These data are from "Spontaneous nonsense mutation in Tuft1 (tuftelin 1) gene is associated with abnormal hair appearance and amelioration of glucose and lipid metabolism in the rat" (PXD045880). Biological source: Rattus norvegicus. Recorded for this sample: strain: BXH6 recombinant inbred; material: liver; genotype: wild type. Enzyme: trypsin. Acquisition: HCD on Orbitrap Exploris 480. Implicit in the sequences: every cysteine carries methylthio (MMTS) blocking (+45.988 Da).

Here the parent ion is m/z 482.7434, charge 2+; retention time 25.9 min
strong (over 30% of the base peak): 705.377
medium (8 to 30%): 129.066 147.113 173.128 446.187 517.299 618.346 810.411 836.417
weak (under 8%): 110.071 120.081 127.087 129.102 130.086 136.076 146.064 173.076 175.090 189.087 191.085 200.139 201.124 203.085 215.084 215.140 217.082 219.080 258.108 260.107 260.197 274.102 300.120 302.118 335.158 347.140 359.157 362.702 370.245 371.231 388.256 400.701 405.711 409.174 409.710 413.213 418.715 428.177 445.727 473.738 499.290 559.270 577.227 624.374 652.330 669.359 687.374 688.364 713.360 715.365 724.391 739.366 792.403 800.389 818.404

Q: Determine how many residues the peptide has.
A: Residues: 9.

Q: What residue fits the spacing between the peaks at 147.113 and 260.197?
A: The gap is 113.084, which matches leucine or isoleucine (L/I), residue mass 113.084.

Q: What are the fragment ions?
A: b2 at 129.066, y1-H2O at 129.102, y1-NH3 at 130.086, y1 at 147.113, internal AM-CO at 175.090, internal ST at 189.087, internal MS-CO at 191.085, internal AM at 203.085, internal MS at 219.080, internal EQ at 258.108, b3 at 260.107, y2 at 260.197, b4 at 347.140, internal TEQ at 359.157, y3-H2O at 370.245, y3-NH3 at 371.231, y3 at 388.256, y7-H2O++ at 409.710, y7++ at 418.715, internal STEQ at 446.187, parent-H2O++ at 473.738, y4-H2O at 499.290, y4 at 517.299, b6 at 577.227, y5 at 618.346, y6-H2O at 687.374, y6 at 705.377, y7-H2O at 818.404, y7 at 836.417

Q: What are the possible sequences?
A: {"GAMSTEQIK": "confident"}

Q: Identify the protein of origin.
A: Alanine--tRNA ligase, cytoplasmic (Aars1, P50475), residues 642 to 650.

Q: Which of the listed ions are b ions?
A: b2, b3, b4 and b6.

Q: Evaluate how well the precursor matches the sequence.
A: Theoretical m/z = 482.7420, thus error = +2.8 ppm.